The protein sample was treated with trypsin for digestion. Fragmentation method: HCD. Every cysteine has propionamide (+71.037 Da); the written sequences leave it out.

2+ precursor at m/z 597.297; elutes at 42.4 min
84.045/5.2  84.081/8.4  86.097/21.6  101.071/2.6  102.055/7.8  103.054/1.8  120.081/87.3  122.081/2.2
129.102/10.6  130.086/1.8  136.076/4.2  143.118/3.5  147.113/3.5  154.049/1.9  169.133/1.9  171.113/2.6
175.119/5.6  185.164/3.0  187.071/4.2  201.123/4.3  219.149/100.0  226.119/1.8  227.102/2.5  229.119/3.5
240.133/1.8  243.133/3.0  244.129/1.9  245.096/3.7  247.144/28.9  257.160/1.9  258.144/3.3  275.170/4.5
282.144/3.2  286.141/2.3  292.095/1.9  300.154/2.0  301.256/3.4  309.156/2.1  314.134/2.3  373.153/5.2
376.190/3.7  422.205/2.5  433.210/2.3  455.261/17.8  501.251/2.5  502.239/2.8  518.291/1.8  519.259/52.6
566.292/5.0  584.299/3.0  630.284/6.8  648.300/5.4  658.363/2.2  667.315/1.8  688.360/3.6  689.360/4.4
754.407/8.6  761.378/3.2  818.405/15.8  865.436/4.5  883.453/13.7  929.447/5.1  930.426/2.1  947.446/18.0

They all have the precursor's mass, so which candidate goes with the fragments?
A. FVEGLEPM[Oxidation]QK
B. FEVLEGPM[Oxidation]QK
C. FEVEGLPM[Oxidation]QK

A

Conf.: 0.99
Explained peaks:
- 219.149: a2
- 120.081: F immonium
- 519.259: y4
- 247.144: b2
- 86.097: L/I immonium
- 947.446: y8
- 455.261: y4-CH4SO
- 818.405: y7
- 883.453: y8-CH4SO
- 129.102: y1-H2O
- 754.407: y7-CH4SO
- 84.081: K-NH3 immonium
- 102.055: E immonium
- 630.284: y5-H2O
- 648.300: y5
- 84.045: E-H2O immonium
- 373.153: int. PM[Oxidation]Q
- 929.447: y8-H2O
- 275.170: y2
- 201.123: int. VE-CO
- 187.071: int. EG
- 376.190: b3
- 245.096: int. PM[Oxidation]
- 229.119: int. VE
- 143.118: int. GL-CO
- 147.113: y1
- 258.144: y2-NH3
- 282.144: int. EGL-H2O
- 761.378: y6
- 584.299: y5-CH4SO
- 243.133: int. LE
- 101.071: Q immonium
- 171.113: int. GL
- 227.102: int. EP
- 501.251: y4-H2O
- 422.205: y3
- 433.210: b4
- 286.141: int. VEG
- 930.426: y8-NH3
- 300.154: int. EGL
- 257.160: y2-H2O
- 130.086: y1-NH3